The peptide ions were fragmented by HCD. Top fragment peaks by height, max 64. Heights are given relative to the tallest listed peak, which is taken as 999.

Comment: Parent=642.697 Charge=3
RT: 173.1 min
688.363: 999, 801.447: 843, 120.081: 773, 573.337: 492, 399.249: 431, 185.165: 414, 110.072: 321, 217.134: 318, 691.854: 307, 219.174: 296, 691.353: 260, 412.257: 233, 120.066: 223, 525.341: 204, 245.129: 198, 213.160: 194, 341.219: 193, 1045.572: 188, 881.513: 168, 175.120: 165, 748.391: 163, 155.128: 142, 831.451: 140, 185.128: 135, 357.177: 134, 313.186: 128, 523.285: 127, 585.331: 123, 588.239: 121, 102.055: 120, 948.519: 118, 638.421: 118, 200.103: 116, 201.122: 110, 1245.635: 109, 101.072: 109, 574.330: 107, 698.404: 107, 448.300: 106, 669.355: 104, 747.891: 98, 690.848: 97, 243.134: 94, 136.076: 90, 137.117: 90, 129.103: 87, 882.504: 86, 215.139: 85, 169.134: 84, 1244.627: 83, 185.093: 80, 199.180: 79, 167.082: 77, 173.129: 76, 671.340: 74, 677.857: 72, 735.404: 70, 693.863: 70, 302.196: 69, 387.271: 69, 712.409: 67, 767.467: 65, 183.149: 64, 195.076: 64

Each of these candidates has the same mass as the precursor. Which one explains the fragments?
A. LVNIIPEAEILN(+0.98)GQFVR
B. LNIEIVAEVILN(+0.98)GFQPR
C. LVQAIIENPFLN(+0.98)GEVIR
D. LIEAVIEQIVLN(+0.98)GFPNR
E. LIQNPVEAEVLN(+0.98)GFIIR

Result: C, LVQAIIENPFLN(+0.98)GEVIR.

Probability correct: 99%
Matched peaks: 688.363 [y6]; 801.447 [y7]; 120.081 [Imm-F]; 573.337 [y5]; 185.165 [a2]; 217.134 [internal PF-CO]; 412.257 [b4]; 525.341 [b5]; 245.129 [internal PF]; 213.160 [b2]; 341.219 [b3]; 1045.572 [y9]; 881.513 [b8]; 175.120 [y1]; 185.128 [internal AI]; 357.177 [internal IEN]; 313.186 [internal QAI]; 523.285 [y9^2+]; 102.055 [Imm-E]; 948.519 [y8]; 638.421 [b6]; 200.103 [internal QA]; 101.072 [Imm-Q]; 243.134 [internal IE]; 215.139 [internal IE-CO]; 671.340 [y6-NH3]; 387.271 [y3]; 767.467 [b7]